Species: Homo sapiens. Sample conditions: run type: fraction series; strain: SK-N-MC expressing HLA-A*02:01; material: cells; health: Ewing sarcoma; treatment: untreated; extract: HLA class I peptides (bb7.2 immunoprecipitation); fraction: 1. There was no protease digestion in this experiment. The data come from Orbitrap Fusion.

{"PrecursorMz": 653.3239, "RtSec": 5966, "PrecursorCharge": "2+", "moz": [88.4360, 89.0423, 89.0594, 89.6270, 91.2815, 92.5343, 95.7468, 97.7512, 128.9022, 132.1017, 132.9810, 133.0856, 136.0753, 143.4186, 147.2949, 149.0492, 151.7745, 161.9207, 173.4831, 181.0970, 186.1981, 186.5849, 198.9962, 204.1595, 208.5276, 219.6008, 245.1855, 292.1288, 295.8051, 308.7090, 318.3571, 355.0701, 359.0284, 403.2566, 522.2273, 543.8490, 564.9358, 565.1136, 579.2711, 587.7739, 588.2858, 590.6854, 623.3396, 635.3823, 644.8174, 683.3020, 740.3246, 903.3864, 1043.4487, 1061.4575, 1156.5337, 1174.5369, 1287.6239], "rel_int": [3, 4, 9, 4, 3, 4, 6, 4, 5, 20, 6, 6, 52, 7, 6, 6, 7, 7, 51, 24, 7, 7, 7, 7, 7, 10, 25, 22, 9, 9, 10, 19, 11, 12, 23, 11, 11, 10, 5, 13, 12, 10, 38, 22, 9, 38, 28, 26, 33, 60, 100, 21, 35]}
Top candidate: YQYDLGYGTLL
Estimated confidence: 99%
Mods: none
Monoisotopic mass: 1304.6289 Da
Precursor error: +3.4 ppm
Intensity explained: 52%
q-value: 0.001
Species: Homo sapiens
Neutral mass: 1304.633 Da
Order taken from the database: Y1-Q2, Y3-L5, G8-T9
Peak assignments:
132.1017: y1
245.1855: y2
403.2566: y4
623.3396: y6
292.1288: b2
683.3020: b5
740.3246: b6
903.3864: b7
1061.4575: b9
1174.5369: b10
1043.4487: b9-H2O
1156.5337: b10-H2O
136.0753: Imm-Y